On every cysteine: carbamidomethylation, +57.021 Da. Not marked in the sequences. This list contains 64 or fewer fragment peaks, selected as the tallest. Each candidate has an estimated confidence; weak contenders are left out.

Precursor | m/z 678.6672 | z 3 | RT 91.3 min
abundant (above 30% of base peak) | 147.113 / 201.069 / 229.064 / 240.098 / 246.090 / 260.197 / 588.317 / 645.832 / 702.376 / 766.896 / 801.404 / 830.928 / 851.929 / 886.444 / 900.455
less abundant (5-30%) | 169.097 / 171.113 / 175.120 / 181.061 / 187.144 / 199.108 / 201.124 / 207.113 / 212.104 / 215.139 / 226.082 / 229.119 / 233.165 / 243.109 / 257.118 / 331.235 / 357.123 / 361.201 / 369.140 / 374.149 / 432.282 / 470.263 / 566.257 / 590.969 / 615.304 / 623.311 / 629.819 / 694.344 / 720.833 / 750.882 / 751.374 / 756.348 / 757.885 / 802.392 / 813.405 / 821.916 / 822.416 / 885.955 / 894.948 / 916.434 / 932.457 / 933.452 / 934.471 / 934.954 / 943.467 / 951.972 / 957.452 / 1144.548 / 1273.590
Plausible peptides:
#1 MNQQELDSIREEETAIK	99%
Mods: none; Precursor mass error: +3.1 ppm; Share of listed intensity explained: 56%; Cleavages seen: 11 of 16; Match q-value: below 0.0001; Protein's organism: Caenorhabditis elegans; Measured neutral mass: 2032.980 Da; Stretches of unproven order: S8-E13
Peaks accounted for: 147.11 [y1] | 201.12 [int SI] | 229.06 [b2-NH3] | 229.12 [int LD] | 243.11 [int NQ] | 246.09 [b2] | 260.20 [y2] | 331.24 [y3] | 357.12 [b3-NH3] | 374.15 [b3] | 432.28 [y4] | 588.32 [y10++] | 645.83 [y11++] | 702.38 [y12++] | 757.89 [y13-H2O++] | 766.90 [y13++] | 801.40 [y7-H2O] | 802.39 [y7-NH3] | 821.92 [y14-H2O++] | 822.42 [y14-NH3++] | 830.93 [y14++] | 885.96 [y15-H2O++] | 886.44 [y15-NH3++] | 894.95 [y15++] | 943.47 [y16-NH3++] | 951.97 [y16++]

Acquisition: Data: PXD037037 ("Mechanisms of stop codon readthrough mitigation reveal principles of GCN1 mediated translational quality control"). The study covers Caenorhabditis elegans and Homo sapiens. The peptides result from digestion with trypsin. Run on Q Exactive HF, fragmented with HCD.